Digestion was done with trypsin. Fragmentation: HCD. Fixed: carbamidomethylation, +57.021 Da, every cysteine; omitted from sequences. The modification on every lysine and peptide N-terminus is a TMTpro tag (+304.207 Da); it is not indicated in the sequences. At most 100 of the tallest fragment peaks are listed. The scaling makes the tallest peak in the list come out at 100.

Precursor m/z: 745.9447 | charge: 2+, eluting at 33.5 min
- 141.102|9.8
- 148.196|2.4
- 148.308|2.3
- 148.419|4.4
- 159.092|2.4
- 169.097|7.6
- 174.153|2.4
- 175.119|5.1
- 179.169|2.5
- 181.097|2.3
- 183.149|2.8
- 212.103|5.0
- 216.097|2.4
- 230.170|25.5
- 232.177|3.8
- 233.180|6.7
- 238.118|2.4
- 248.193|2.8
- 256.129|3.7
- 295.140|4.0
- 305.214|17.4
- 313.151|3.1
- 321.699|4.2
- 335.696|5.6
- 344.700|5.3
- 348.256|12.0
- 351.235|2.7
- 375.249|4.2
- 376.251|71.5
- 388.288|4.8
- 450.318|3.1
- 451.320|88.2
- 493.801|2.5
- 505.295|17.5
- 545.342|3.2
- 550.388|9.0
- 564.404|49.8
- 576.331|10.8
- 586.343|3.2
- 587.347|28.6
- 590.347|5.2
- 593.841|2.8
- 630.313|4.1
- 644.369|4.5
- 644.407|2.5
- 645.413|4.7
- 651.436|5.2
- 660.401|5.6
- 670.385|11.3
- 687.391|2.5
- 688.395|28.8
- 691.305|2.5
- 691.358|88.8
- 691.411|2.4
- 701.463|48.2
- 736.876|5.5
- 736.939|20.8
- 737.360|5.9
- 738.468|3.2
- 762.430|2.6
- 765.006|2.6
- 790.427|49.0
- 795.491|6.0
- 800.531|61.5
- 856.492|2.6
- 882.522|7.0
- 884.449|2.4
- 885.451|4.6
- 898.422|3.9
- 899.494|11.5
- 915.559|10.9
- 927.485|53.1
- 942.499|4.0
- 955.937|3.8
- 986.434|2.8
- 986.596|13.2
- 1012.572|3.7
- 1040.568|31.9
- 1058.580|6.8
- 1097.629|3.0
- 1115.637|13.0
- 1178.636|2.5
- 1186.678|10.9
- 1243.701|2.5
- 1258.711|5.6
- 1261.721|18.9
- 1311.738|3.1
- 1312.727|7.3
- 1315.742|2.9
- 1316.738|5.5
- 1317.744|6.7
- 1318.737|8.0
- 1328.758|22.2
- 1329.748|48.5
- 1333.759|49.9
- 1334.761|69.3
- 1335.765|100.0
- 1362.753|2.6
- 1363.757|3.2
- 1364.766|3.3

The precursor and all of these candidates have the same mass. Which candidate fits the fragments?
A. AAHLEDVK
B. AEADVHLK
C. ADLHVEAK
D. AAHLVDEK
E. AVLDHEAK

Answer B: AEADVHLK. For the b and y ions, the match counts are 5 for A, 15 for B, 4 for C, 4 for D and 4 for E.

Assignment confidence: 99%
Annotated peaks: 451.320 y1+; 564.404 y2+; 701.463 y3+; 800.531 y4+; 915.559 y5+; 986.596 y6+; 493.801 y6++; 1115.637 y7+; 376.251 b1+; 505.295 b2+; 576.331 b3+; 691.358 b4+; 790.427 b5+; 927.485 b6+; 1040.568 b7+; 1097.629 y7-H2O+; 348.256 a1+; 762.430 a5+; 899.494 a6+; 1012.572 a7+; 736.939 parent-H2O++; 305.214 intact tag